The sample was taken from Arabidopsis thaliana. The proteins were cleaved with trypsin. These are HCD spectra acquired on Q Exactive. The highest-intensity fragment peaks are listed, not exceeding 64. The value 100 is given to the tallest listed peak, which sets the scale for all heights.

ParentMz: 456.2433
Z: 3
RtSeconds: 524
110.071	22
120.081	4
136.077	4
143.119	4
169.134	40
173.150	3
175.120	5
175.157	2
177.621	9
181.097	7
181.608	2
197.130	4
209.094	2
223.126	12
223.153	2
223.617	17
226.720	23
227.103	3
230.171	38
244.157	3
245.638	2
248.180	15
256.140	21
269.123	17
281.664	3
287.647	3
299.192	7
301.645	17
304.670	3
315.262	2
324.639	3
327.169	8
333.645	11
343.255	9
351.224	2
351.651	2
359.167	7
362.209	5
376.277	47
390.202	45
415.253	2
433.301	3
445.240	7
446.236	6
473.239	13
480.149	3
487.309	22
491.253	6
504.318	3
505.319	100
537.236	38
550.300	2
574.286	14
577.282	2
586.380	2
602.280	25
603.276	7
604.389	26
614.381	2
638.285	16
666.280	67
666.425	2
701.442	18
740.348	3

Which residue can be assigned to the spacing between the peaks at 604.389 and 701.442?
The observed gap, 97.053, agrees with the residue mass of proline (P), 97.053.

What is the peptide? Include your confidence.
[TMT6plex]-C[Carbamidomethyl]M[Oxidation]EPVEK[TMT6plex]
Estimated confidence: 90%

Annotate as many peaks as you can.
internal-PV-CO	169.134
internal-PV	197.130
internal-EP-H2O	209.094
internal-EP	227.103
tag ion	230.171
y2-H2O++	244.157
y4++	351.224
a1	362.209
y1	376.277
b1	390.202
b2-CH4SO	473.239
y2-H2O	487.309
y2	505.319
b2	537.236
y3-H2O	586.380
b3-CH4SO	602.280
b3-CH4SO M+1	603.276
y3	604.389
a3	638.285
b3	666.280
y4	701.442

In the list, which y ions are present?
y1, y2, y3 and y4.

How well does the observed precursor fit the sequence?
The deviation from the calculated m/z of 456.2419 is +3.1 ppm.

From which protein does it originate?
Heat shock 70 kDa protein 3 (HSP70-3, O65719), residues 319 to 325 (shared; other genes: 5).

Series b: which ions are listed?
b1, b2 and b3.